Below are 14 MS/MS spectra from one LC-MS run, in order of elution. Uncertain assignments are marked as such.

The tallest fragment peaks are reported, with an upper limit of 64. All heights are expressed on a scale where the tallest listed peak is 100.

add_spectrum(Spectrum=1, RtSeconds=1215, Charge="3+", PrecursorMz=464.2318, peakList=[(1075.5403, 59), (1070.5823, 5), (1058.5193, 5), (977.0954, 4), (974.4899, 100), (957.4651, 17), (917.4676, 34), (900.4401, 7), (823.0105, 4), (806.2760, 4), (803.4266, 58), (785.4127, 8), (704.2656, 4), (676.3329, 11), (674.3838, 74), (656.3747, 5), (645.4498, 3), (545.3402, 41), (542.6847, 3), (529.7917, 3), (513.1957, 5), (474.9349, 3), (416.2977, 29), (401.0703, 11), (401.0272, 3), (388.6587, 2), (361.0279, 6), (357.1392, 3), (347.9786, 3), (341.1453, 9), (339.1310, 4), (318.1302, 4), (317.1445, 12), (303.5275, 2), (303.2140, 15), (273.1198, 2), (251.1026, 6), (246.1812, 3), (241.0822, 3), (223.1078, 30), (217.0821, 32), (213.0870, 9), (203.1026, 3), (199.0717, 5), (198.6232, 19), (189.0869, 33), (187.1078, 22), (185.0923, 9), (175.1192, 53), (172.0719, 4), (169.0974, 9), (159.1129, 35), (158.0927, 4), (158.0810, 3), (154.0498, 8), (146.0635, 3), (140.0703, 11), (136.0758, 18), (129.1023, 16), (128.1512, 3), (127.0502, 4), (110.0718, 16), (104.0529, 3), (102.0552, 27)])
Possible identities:
1. VSETGNEEELKR [near certain]
Elemental formula: C56H95N17O24 | Theoretical neutral mass: 1389.6736 Da | Mass error: -0.0 ppm | Share of listed intensity explained: 72% | Cleavages seen: 10 of 11 | Stretches of unproven order: V1-S2
Explained peaks: imm E (102.06), y1-NH3 (158.09), a2 (159.11), b2-H2O (169.10), internal GN (172.07), y1 (175.12), b2 (187.11), internal SE-CO (189.09), internal SE-H2O (199.07), internal SE (217.08), internal TGN (273.12), y2 (303.21), internal SET (318.13), y3 (416.30), y4 (545.34), y5-H2O (656.37), y5 (674.38), y6-H2O (785.41), y6 (803.43), y7-NH3 (900.44), y7 (917.47), y8-NH3 (957.47), y8 (974.49), y9-NH3 (1058.52), y9 (1075.54)

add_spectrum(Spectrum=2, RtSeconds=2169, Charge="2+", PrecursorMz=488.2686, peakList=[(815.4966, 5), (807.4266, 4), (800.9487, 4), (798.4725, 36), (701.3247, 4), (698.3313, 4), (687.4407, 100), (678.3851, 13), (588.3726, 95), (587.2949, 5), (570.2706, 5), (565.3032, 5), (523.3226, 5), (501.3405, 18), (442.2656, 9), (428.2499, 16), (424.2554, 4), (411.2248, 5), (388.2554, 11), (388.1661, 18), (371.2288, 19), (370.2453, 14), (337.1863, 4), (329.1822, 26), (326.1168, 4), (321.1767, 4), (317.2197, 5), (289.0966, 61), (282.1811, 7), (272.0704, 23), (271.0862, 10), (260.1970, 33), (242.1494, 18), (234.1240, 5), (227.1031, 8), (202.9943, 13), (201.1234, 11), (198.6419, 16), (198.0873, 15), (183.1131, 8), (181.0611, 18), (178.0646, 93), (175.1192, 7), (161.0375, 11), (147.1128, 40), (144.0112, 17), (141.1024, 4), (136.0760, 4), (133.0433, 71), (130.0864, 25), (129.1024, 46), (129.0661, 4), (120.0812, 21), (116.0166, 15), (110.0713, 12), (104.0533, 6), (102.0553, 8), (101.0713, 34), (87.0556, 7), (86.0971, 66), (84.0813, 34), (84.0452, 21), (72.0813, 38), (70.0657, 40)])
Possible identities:
1. C(cam)QVSLQLK [near certain]
Elemental formula: C41H74N12O13S | Theoretical neutral mass: 974.5219 Da | Mass error: +0.8 ppm | Share of listed intensity explained: 70% | Cleavages seen: 7 of 7 | Stretches of unproven order: none
Explained peaks: imm V (72.08), imm Q-NH3 (84.05), imm K-NH3 (84.08), imm L/I (86.10), imm Q (101.07), y1-H2O (129.10), y1-NH3 (130.09), a1 (133.04), y1 (147.11), internal SL-H2O (183.11), internal SL (201.12), internal LQ (242.15), y2 (260.20), b2-H2O (271.09), b2-NH3 (272.07), b2 (289.10), internal SLQ (329.18), y3-H2O (370.25), y3-NH3 (371.23), b3 (388.17), y3 (388.26), internal QVSL (428.25), internal SLQL (442.27), y4 (501.34), b5-H2O (570.27), y5 (588.37), y6 (687.44), b6-H2O (698.33), y7-NH3 (798.47), y7 (815.50)

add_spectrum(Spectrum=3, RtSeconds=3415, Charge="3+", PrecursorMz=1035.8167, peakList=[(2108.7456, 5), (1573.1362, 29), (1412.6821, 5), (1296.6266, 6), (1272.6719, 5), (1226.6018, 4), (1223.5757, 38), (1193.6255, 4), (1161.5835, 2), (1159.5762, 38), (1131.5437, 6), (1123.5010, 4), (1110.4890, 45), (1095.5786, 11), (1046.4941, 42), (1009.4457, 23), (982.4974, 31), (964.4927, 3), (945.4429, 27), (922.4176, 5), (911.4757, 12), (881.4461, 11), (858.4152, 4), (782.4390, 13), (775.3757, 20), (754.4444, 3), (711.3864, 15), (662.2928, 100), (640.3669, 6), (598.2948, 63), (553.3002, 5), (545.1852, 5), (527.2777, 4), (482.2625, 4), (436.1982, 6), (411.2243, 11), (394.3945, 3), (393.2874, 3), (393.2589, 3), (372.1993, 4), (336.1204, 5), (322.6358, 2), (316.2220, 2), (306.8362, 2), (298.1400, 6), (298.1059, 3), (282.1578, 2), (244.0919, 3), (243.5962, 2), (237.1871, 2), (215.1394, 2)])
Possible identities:
1. KTPAELAAEANEADDENILTSM(ox)LPENM(ox)R [very likely]
Elemental formula: C127H209N35O51S2 | Theoretical neutral mass: 3104.4278 Da | Mass error: +0.1 ppm | Share of listed intensity explained: 75% | Cleavages seen: 12 of 27 | Stretches of unproven order: K1-E5, A10-A13, D14-I18, P24-E25, N26-R28
Explained peaks: internal LT (215.14), internal NE (244.09), internal PAE (298.14), internal TSM(ox) (336.12), y3-CH4SO (372.20), internal PAEL (411.22), y3 (436.20), internal PAELA (482.26), b5 (527.28), internal PAELAA (553.30), y5-CH4SO (598.29), b6 (640.37), y5 (662.29), a8 (754.44), y6 (775.38), b8 (782.44), y7-CH4SO (858.42), b9 (911.48), y7 (922.42), y8-CH4SO (945.44), y8 (1009.45), y9-CH4SO (1046.49), y9 (1110.49), y10-CH4SO (1159.58), y10 (1223.58), b13 (1296.63)

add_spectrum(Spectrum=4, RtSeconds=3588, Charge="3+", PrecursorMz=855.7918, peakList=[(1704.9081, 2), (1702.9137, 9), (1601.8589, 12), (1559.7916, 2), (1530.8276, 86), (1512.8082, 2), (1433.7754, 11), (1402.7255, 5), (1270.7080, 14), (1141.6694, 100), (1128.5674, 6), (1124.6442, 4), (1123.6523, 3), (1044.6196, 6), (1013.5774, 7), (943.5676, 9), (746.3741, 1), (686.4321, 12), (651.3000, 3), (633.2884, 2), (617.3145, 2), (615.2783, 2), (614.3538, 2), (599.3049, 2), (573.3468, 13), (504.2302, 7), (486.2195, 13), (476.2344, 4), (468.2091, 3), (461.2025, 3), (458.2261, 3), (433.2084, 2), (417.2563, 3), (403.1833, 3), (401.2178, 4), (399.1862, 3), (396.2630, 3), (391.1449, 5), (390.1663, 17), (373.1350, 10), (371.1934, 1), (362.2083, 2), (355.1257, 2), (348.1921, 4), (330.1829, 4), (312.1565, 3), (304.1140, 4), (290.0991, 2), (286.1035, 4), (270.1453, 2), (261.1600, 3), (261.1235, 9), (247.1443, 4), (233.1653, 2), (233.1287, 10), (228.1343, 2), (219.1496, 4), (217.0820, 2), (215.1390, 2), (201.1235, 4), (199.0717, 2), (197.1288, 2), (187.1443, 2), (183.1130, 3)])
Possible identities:
1. ISSDTIFVTAPYEPTSGIIGVNRK [near certain]
Elemental formula: C115H185N29O37 | Theoretical neutral mass: 2564.3486 Da | Mass error: +1.9 ppm | Share of listed intensity explained: 87% | Cleavages seen: 15 of 23 | Stretches of unproven order: I1-S2, S3-D4, F7-V8, S16-I18, G20-V21, N22-K24
Explained peaks: b2-H2O (183.11), internal TI-CO (187.14), internal TI-H2O (197.13), internal DT-H2O (199.07), b2 (201.12), internal TI (215.14), internal DT (217.08), internal FV-CO (219.15), internal PY-CO (233.13), internal IF-CO (233.17), internal FV (247.14), internal PY (261.12), internal IF (261.16), b3-H2O (270.15), internal SDT-H2O (286.10), internal SSD (290.10), internal SDT (304.11), internal FVT-H2O (330.18), internal FVT (348.19), internal TIF (362.21), internal PYE (390.17), internal SSDT (391.14), b4 (403.18), y3 (417.26), internal TAPY (433.21), internal APYE (461.20), a5 (476.23), b5-H2O (486.22), b5 (504.23), y5 (573.35), b6-H2O (599.30), b6 (617.31), y6 (686.43), b7-H2O (746.37), y9 (943.57), y10 (1044.62), y11-H2O (1123.65), y11-NH3 (1124.64), y11 (1141.67), y12 (1270.71), y13 (1433.78), y14-H2O (1512.81), y14 (1530.83), y15 (1601.86), y16 (1702.91)

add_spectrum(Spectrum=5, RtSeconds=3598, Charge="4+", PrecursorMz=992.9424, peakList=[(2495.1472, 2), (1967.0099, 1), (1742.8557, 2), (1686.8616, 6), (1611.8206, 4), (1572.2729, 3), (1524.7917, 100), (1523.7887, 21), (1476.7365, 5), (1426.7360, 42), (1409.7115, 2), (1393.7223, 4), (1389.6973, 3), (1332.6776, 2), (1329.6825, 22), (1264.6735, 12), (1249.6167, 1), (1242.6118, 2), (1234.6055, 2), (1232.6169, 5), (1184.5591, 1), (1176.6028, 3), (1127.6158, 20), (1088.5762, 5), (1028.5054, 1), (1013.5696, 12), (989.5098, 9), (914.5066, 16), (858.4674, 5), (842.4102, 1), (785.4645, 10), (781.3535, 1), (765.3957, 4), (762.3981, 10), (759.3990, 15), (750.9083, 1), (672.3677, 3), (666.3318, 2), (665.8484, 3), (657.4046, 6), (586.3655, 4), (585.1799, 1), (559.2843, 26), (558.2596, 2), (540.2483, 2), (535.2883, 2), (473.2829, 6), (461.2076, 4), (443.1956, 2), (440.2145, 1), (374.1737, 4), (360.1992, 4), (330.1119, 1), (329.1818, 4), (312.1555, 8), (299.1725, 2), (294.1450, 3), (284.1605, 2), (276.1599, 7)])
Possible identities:
1. ESLQNDDEEGENIEKEDEDEEVEHNVEQAIINAR [very likely]
Elemental formula: C160H250N46O72 | Theoretical neutral mass: 3967.7315 Da | Mass error: +2.3 ppm | Share of listed intensity explained: 24% | Cleavages seen: 10 of 33 | Stretches of unproven order: E1-V22, N32-R34
Explained peaks: internal INA (299.17), b3-H2O (312.16), internal SLQ (329.18), y3 (360.20), b4-H2O (440.21), y4 (473.28), y5 (586.37), y6 (657.40), y7 (785.46), y8 (914.51), y9 (1013.57), y10 (1127.62), y11 (1264.67), y12 (1393.72)
Probable co-eluting peptide: IEMSPPPGSVMVSLPGETR/2 at m/z 992.50, with b3 (374.17), b4 (461.21), b5 (558.26), y5 (559.28), y6 (672.37), y7 (759.40), y8 (858.47), y9 (989.51), y10 (1088.58), y13 (1329.68), y14 (1426.74), y15 (1523.79)

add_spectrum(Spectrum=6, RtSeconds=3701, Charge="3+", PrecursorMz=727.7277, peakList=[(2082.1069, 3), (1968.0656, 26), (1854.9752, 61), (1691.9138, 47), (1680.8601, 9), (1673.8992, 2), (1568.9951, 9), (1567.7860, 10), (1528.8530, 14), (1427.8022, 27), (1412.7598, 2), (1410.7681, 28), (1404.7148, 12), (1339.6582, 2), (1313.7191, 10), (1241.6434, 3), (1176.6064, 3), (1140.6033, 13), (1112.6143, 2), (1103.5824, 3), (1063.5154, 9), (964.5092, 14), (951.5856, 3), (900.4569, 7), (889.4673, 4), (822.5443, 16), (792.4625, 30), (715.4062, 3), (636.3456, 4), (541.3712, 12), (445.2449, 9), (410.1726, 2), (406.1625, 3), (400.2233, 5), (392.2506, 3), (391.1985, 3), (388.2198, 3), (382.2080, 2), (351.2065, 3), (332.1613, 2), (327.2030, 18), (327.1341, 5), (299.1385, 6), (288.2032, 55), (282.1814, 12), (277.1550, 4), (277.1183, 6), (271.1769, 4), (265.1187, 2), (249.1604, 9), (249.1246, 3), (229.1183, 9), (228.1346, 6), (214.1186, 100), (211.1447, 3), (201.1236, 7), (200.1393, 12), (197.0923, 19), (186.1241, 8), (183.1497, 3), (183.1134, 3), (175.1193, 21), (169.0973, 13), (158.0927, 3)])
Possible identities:
1. VNIYYTPPIRGDYLVEIR [near certain]
Elemental formula: C102H157N25O28 | Theoretical neutral mass: 2180.1630 Da | Mass error: -0.8 ppm | Share of listed intensity explained: 77% | Cleavages seen: 10 of 17 | Stretches of unproven order: P7-R10, G11-D12, Y13-E16
Explained peaks: y1-NH3 (158.09), y1 (175.12), internal PI-CO (183.15), a2 (186.12), b2-NH3 (197.09), internal NI-CO (200.14), internal VE-CO (201.12), internal PI (211.14), b2 (214.12), internal NI (228.13), internal VE (229.12), internal IY-CO (249.16), internal YT (265.12), y2-NH3 (271.18), internal IY (277.16), y2 (288.20), internal YY-CO (299.14), internal YY (327.13), b3 (327.20), y6-NH3^2 (388.22), internal NIY (391.20), y3-NH3 (400.22), y7-H2O^2 (445.24), internal PPIRGD (636.35), y6 (792.46), y8 (964.51), y9-NH3 (1103.58), y11-NH3 (1313.72), y12-NH3 (1410.77), y12 (1427.80), y13 (1528.85), y14-H2O (1673.90), y14 (1691.91), y15 (1854.98), y16 (1968.07), y17 (2082.11)

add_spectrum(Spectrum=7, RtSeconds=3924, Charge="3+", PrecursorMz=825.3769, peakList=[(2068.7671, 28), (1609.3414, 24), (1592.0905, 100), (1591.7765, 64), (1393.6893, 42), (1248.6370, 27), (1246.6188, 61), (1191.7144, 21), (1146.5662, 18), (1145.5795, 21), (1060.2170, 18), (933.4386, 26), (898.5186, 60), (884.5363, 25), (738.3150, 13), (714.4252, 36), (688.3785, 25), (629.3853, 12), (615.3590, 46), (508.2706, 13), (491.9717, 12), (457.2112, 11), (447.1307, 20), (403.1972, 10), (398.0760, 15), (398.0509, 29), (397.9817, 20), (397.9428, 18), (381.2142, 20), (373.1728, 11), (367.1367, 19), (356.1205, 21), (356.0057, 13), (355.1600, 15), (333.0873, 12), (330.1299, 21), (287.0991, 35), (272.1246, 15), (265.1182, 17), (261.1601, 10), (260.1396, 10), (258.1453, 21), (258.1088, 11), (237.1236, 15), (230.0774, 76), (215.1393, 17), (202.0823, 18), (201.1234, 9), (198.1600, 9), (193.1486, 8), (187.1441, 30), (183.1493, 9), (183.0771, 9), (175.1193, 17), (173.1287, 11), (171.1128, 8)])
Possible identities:
1. NDGC(cam)VDGVTYFTC(cam)SPLHGIFSK [very likely]
Elemental formula: C108H160N28O35S2 | Theoretical neutral mass: 2473.1042 Da | Mass error: +1.9 ppm | Share of listed intensity explained: 34% | Cleavages seen: 9 of 21 | Stretches of unproven order: N1-D2, V5-Y10, C13-S14, P15-L16, H17-I19, F20-K22
Explained peaks: a2 (202.08), b2 (230.08), internal GVT (258.15), internal VDG (272.12), b3 (287.10), internal DGC(cam) (333.09), internal DGVT (373.17), y3 (381.21), b4 (447.13), y6 (688.38), y8 (898.52), y10 (1145.58), y11 (1246.62), y12 (1393.69)

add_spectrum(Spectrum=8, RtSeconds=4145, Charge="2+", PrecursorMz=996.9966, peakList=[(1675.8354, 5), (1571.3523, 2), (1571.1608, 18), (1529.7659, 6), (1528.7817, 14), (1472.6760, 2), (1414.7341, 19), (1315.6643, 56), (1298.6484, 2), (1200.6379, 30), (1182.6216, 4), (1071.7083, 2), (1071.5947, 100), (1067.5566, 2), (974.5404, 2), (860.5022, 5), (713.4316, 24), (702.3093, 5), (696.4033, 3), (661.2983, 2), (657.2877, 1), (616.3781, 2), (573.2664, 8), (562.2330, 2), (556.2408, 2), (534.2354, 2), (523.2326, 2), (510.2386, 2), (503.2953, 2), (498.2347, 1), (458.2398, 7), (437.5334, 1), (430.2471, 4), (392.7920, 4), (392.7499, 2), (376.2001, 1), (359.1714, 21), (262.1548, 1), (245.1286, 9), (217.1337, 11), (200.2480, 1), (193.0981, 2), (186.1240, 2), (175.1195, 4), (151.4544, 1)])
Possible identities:
1. GYPFNVDEPNFPLTNLR [near certain]
Elemental formula: C92H133N23O27 | Theoretical neutral mass: 1991.9741 Da | Mass error: +2.3 ppm | Share of listed intensity explained: 85% | Cleavages seen: 12 of 16 | Stretches of unproven order: G1-P3, T14-L16
Explained peaks: y1 (175.12), a2 (193.10), internal PF-CO (217.13), internal PF (245.13), internal PFN (359.17), internal PFNV (458.24), y4 (503.30), b5-NH3 (562.23), internal PFNVD (573.27), y5 (616.38), b6-NH3 (661.30), y6-NH3 (696.40), internal PFNVDE (702.31), y6 (713.43), y7 (860.50), y8 (974.54), y9 (1071.59), y10-H2O (1182.62), y10 (1200.64), y11-NH3 (1298.65), y11 (1315.66), y12 (1414.73), b13-H2O (1472.68), y13 (1528.78), y14 (1675.84)

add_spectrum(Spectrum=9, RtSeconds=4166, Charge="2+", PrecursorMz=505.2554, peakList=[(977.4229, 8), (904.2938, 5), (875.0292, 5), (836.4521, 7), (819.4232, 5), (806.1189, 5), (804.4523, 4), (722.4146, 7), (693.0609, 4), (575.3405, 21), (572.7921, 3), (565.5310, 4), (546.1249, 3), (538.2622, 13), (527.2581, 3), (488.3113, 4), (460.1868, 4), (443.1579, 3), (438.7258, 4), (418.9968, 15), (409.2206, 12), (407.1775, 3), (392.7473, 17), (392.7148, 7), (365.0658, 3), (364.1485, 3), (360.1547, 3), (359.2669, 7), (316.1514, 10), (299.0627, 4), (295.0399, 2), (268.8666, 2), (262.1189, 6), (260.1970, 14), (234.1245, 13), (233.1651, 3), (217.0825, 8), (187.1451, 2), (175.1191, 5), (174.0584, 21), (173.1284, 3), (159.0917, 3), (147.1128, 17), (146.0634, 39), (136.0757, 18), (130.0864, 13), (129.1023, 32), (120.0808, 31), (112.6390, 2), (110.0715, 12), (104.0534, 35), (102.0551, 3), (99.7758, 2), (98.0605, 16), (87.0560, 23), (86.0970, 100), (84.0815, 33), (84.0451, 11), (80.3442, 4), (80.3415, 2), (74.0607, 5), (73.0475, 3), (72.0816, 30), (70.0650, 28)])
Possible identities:
1. (ac)-MNFSEVLK [near certain]
Elemental formula: C45H72N10O14S | Theoretical neutral mass: 1008.4950 Da | Mass error: +1.2 ppm | Share of listed intensity explained: 67% | Cleavages seen: 7 of 7 | Stretches of unproven order: none
Explained peaks: imm V (72.08), imm E-H2O (84.05), imm K-NH3 (84.08), imm L/I (86.10), imm N (87.06), imm E (102.06), imm M (104.05), imm F (120.08), y1-H2O (129.10), y1-NH3 (130.09), a1 (146.06), y1 (147.11), b1 (174.06), internal SE (217.08), internal NF-CO (234.12), y2 (260.20), internal NF (262.12), internal SEV (316.15), y3 (359.27), internal FSE (364.15), a3 (407.18), y4 (488.31), y5 (575.34), y6 (722.41), y7-NH3 (819.42), y7 (836.45)

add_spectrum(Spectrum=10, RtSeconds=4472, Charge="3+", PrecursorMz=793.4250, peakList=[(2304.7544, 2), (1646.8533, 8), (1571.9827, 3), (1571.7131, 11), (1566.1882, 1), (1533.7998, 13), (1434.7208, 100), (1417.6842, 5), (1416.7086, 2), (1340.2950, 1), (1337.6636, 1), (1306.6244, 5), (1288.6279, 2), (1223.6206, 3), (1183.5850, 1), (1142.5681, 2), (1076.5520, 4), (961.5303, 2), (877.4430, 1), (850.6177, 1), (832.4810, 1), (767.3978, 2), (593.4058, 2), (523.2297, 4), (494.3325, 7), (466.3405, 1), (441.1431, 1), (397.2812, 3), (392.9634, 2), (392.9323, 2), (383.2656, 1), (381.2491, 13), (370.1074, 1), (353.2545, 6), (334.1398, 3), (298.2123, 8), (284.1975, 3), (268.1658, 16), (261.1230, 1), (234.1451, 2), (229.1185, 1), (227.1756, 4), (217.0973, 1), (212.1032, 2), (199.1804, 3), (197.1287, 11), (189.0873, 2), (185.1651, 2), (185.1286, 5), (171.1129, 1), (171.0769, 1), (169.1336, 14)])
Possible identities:
1. STYPVAIIVPNFDELRESLSK [near certain]
Elemental formula: C108H172N26O34 | Theoretical neutral mass: 2377.2529 Da | Mass error: +0.1 ppm | Share of listed intensity explained: 82% | Cleavages seen: 10 of 20 | Stretches of unproven order: S1-T2, Y3-I7, L15-L19, S20-K21
Explained peaks: internal PV-CO (169.13), b2-H2O (171.08), internal VA (171.11), internal AI (185.13), b2 (189.09), internal PV (197.13), internal II-CO (199.18), internal PN (212.10), internal II (227.18), y2 (234.15), internal YP (261.12), internal PVA (268.17), internal VAI (284.20), internal AII (298.21), b3-H2O (334.14), internal PVAI (381.25), internal VAII (397.28), internal PVAII (494.33), y13^2 (767.40), y7 (832.48), y8 (961.53), y9 (1076.55), y10 (1223.62), y11 (1337.66), y12-H2O (1416.71), y12-NH3 (1417.68), y12 (1434.72), y13 (1533.80), y14 (1646.85)

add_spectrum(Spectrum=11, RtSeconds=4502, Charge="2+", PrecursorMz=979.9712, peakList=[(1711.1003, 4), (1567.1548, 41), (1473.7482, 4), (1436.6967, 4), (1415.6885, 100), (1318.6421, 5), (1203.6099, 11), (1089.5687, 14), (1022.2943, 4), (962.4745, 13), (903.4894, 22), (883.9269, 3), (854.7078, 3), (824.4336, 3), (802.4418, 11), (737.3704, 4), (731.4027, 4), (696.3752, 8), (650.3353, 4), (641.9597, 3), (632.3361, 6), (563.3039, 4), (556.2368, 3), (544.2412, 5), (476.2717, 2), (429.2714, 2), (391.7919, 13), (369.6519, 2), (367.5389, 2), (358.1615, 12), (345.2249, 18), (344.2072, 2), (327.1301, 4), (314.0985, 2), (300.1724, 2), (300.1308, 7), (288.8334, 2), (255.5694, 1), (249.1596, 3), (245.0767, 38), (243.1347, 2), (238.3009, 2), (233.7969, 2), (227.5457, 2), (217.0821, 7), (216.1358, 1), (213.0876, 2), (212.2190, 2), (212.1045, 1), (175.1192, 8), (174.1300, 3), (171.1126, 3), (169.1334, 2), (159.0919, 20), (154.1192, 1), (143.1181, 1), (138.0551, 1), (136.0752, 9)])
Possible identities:
1. DELWPDNWTAVTADGLR [near certain]
Elemental formula: C87H127N23O29 | Theoretical neutral mass: 1957.9170 Da | Mass error: +5.5 ppm | Share of listed intensity explained: 64% | Cleavages seen: 12 of 16 | Stretches of unproven order: D1-E2, T12-D14, G15-L16
Explained peaks: internal AV-CO (143.12), imm W (159.09), internal AV (171.11), y1 (175.12), internal PD (213.09), a2 (217.08), internal EL (243.13), b2 (245.08), internal LW (300.17), internal PDN (327.13), y3 (345.22), b3 (358.16), b4 (544.24), y6 (632.34), y7 (731.40), y8 (802.44), y9 (903.49), y10 (1089.57), y11 (1203.61), y12 (1318.64), y13 (1415.69)

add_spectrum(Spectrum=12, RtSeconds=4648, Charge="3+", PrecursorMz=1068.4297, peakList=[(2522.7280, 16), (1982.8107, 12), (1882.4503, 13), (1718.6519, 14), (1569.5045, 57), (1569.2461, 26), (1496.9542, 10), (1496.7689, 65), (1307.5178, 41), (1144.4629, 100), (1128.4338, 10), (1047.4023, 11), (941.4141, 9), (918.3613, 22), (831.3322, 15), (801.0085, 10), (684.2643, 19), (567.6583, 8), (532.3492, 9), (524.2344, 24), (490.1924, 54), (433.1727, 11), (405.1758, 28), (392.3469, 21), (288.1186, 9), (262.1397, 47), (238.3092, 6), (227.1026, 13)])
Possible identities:
1. ETGYGLFTSMFHDSYC(cam)YPESFC(cam)FDDK [very likely]
Elemental formula: C144H191N31O47S3 | Theoretical neutral mass: 3202.2671 Da | Mass error: +0.1 ppm | Share of listed intensity explained: 54% | Cleavages seen: 9 of 25 | Stretches of unproven order: E1-G3, Y4-C16, F23-D24, D25-K26
Explained peaks: internal PE (227.10), y2 (262.14), b3 (288.12), b4-H2O (433.17), b5-H2O (490.19), y4 (524.23), y5 (684.26), y6 (831.33), y7 (918.36), y8 (1047.40), y9 (1144.46), y10 (1307.52)

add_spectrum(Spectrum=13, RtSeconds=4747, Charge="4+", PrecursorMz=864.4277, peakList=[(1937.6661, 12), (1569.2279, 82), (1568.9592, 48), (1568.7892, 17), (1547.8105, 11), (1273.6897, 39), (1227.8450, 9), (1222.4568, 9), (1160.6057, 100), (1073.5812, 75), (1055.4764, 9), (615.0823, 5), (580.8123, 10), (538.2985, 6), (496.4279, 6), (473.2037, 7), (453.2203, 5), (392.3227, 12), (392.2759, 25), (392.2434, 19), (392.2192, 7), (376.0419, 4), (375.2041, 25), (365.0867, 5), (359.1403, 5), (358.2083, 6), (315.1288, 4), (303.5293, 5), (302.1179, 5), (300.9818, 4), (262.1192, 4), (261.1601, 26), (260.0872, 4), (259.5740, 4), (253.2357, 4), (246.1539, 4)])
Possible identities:
1. FLNFSDGSPYETLHSTISNAISPFYKSYIR [toss-up]
Explained peaks: internal SDG (260.09), b2 (261.16), internal NF (262.12), b3 (375.20), y4 (538.30), y9^2 (580.81), y8 (1073.58), y9 (1160.61), y10 (1273.69)

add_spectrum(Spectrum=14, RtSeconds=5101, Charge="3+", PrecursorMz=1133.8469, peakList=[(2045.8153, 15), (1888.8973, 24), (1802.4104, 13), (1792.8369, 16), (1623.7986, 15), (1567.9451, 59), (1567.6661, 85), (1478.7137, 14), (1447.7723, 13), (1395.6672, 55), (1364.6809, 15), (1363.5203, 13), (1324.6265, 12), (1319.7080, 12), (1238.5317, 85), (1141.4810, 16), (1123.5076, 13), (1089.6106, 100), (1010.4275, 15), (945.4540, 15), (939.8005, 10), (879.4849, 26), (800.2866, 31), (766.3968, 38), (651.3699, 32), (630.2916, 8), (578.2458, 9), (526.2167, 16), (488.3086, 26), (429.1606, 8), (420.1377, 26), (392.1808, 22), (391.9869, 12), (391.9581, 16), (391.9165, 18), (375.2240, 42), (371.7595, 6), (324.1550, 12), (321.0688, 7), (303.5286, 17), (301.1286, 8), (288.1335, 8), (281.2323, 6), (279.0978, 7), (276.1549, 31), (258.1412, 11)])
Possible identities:
1. DIYADC(cam)C(cam)VLTWNPPESDGGC(cam)PIIDYIVEK [very likely]
Elemental formula: C149H223N35O50S3 | Theoretical neutral mass: 3398.5145 Da | Mass error: +1.3 ppm | Share of listed intensity explained: 41% | Cleavages seen: 11 of 28 | Stretches of unproven order: D1-Y3, A4-D5, C6-N12, P13-S16, D17-C20, P21-I22, E28-K29
Explained peaks: y2-H2O (258.14), y2 (276.15), internal PPE (324.16), y3 (375.22), b3 (392.18), internal C(cam)C(cam)V (420.14), internal PESD (429.16), y4 (488.31), internal PPESD (526.22), b5 (578.25), y5 (651.37), y6 (766.40), y7 (879.48), y9 (1089.61), y13 (1478.71), y17 (1888.90)

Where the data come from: Sampled organism(s): Schistosoma mansoni. Sample details: material: esophageal fragment; time: adult, 45 days after mouse infection. Digestion protease: trypsin.